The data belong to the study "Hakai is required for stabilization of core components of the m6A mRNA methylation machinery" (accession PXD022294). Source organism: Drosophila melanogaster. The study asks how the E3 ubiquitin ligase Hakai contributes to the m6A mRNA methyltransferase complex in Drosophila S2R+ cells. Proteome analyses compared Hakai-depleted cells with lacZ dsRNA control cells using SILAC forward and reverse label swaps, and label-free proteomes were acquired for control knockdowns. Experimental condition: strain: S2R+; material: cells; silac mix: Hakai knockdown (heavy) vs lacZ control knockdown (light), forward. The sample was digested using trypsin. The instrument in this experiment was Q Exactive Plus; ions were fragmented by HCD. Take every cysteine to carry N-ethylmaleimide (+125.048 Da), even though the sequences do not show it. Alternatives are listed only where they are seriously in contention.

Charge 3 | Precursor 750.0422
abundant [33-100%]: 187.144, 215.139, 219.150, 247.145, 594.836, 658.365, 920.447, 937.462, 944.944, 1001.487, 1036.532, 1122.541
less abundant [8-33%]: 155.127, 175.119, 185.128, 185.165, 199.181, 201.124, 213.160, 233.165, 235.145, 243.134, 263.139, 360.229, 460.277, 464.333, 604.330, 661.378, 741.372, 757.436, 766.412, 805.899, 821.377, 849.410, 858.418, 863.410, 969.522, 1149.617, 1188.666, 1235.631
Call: VFLYDGTSSELVGEFGSPAHK[Label:13C(6)15N(2)] (prob. 99%)
PTMs: a heavy SILAC label on K21
Chemical formula: C96[13C]6H150N22[15N]2O33
Calculated mass: 2247.0939 Da
Explained intensity: 54%
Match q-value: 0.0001
Order taken from the database: V1-F2, G6-E10, G13-F15, G16-S17, P18-H20
Assignments: 937.462 (y9), 247.145 (b2), 219.150 (a2), 944.944 (y18^2), 1001.487 (y19^2), 215.139 (int(EL-28)), 1036.532 (y10), 213.160 (int(LV)), 604.330 (y6), 360.229 (b3), 460.277 (y4), 863.410 (y17^2), 243.134 (int(EL)), 805.899 (y16^2), 185.165 (int(LV-28)), 1149.617 (y11), 155.127 (y1)